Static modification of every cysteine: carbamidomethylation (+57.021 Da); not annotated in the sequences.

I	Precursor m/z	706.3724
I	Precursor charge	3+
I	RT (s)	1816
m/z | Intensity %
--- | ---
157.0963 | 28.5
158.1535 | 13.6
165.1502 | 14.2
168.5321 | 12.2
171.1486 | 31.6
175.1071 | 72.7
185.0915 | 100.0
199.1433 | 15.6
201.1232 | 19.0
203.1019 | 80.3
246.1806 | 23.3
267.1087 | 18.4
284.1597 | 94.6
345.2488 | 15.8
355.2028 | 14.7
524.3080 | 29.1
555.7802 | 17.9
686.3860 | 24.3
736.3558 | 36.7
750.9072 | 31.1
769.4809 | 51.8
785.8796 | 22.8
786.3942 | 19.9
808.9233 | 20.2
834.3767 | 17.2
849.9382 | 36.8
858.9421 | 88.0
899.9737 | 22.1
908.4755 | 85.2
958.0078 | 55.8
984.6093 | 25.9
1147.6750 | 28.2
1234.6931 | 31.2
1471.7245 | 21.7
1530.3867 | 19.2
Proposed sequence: TTVVTDEHSYSKPE[Methyl]LAVVK
Probability: 85%
Alternative assignments: none found
Mods: methylation on E14
Mass error: -4.6 ppm
Backbone bonds with an ion: 11 of 18
From protein: Aminopeptidase N (Fjoh_1551, A5FJN6)
Protein's organism: Flavobacterium johnsoniae
Observed mass: 2116.095 Da
Residues whose order the peaks leave open: T5-D6, S11-K12, P13-A16, V18-K19
Assignments:
int VV-CO 171.15
a2 175.11
b2-H2O 185.09
int VV 199.14
int TV 201.12
b2 203.10
y2 246.18
int EH 267.11
b3-H2O 284.16
y3 345.25
int PE[Methyl]LAV 524.31
y12²⁺ 686.39
y13²⁺ 750.91
y7 769.48
b14-H2O²⁺ 785.88
y15-H2O²⁺ 849.94
y15²⁺ 858.94
y16-NH3²⁺ 899.97
y16²⁺ 908.48
y17²⁺ 958.01
y9 984.61
y10 1147.68
y11 1234.69

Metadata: Source organism: Flavobacterium johnsoniae UW101. Sample conditions: strain: UW101; extract: SDS-PAGE gel bands, trypsin digest. Proteins were digested with trypsin. The peptides were measured on Orbitrap Fusion Lumos.